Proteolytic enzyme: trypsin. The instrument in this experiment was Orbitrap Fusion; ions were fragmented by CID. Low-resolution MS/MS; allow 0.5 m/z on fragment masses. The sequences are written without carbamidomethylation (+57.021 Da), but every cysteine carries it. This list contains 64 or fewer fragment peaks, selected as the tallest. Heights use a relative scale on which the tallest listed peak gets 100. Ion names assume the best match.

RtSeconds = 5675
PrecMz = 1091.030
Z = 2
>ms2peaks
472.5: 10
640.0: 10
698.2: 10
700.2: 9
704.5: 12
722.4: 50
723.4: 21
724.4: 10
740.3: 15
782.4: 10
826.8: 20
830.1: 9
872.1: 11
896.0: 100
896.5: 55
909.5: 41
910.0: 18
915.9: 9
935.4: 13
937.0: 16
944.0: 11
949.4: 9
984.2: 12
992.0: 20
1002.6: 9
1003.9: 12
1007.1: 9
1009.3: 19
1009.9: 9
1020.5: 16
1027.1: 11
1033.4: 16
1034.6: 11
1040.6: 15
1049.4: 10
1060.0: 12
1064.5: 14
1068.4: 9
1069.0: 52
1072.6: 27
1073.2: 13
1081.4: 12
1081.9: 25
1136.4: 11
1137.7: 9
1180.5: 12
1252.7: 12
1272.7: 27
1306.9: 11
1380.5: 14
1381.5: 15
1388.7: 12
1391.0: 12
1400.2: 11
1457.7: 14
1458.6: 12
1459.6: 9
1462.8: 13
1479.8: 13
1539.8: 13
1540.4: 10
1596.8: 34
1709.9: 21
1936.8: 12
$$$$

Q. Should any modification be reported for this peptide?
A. Modifications to report: none.

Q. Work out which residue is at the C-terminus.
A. Lysine, K.

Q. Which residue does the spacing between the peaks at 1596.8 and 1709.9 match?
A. Difference 113.1, in line with leucine or isoleucine (L/I) (residue mass 113.1).

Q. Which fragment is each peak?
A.
782.4	b(8)-H2O
896.0	b(16)^2
909.5	y(7)
935.4	y(16)^2
992.0	y(17)^2
1040.6	y(18)^2 or b(10)-H2O
1081.9	precursor-H2O^2
1252.7	y(10)
1272.7	b(12)
1539.8	y(13)
1596.8	y(14)
1709.9	y(15)

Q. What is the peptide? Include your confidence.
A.
  TPLCIGSAEEVDRFNTMLK (prob. 99%)

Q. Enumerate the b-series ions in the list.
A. b12 and b16.

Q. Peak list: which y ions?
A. y7, y10, y13, y14, y15, y16 and y17.

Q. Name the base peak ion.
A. The peak at m/z 896.0 is b(16)^2: the first 16 residues (TPLCIGSAEEVDRFNT), charge 2+.

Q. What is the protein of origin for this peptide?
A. fructose-bisphosphatase (SBP, A3QSR9), residues 341 to 359.